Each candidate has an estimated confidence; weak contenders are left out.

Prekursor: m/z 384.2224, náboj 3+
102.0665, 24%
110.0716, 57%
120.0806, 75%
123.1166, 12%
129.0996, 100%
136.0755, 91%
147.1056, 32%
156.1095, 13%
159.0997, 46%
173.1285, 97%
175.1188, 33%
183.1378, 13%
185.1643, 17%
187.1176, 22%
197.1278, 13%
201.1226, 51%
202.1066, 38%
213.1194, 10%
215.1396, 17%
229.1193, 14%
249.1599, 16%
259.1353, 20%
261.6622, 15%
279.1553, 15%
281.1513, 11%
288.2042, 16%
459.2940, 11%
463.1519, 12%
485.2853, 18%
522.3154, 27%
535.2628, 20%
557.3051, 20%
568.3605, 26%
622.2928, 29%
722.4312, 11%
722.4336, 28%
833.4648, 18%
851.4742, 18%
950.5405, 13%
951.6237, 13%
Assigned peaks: 175.1188 is y1; 288.2042 is y2; 522.3154 is y4; 261.6622 is y4++; 722.4312 is y6; 851.4742 is y7; 950.5405 is y8; 201.1226 is b2; 833.4648 is y7-H2O; 173.1285 is a2; 110.0716 is H immonium
First choice: SLVETVHPIR
Posterior probability: 99%
Modified residues: none
Molecular formula: C51H87N15O15
Calculated monoisotopic mass: 1149.6506 Da
Precursor mass error: -4.5 ppm
Explained intensity: 32%
Precursor neutral mass: 1149.645 Da
Cleavage: one end was not made by the enzyme
Residues the ladder does not order: S1-L2, T5-V6, H7-P8

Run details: Cleaved with trypsin.